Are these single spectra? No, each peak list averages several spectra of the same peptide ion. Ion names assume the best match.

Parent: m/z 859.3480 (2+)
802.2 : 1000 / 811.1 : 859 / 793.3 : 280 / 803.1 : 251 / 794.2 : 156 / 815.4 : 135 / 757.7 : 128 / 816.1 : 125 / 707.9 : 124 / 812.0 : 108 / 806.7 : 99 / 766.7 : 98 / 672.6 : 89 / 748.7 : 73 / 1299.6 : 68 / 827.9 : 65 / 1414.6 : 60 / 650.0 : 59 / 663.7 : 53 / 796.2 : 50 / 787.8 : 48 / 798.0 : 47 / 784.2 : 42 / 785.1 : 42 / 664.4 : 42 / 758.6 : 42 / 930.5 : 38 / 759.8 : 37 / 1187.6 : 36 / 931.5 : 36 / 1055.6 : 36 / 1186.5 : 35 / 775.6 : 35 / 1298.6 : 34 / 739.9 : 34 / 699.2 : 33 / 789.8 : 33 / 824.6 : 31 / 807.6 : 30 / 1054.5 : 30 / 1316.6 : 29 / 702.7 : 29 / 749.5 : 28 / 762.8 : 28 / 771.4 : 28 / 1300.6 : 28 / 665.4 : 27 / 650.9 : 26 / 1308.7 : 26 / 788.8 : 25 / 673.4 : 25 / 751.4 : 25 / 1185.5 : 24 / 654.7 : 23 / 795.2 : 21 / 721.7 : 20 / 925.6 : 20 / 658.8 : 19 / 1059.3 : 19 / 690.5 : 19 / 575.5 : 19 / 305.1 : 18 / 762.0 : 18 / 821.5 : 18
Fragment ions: 305.1 [y3 +SQA], 793.3 [y7], 930.5 [y8 +H], 1186.5 [y10 +KQ], 802.2 [y13++ +Y[+79.9663]SS], 1185.5 [b9], 1298.6 [b10 +L], 794.2 [y7 isotope]
Top hit: NY[+79.9663]SSKQHEMLDSQA
Certainty: moderate
Close rivals: NYSS[+79.9663]KQHEMLDSQA, very weak; NYS[+79.9663]SKQHEMLDSQA, very weak

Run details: The biological source of the sample is Plasmodium falciparum. Ion dissociation was performed by CID. Fragment masses are of low resolution, good to about 0.5 m/z.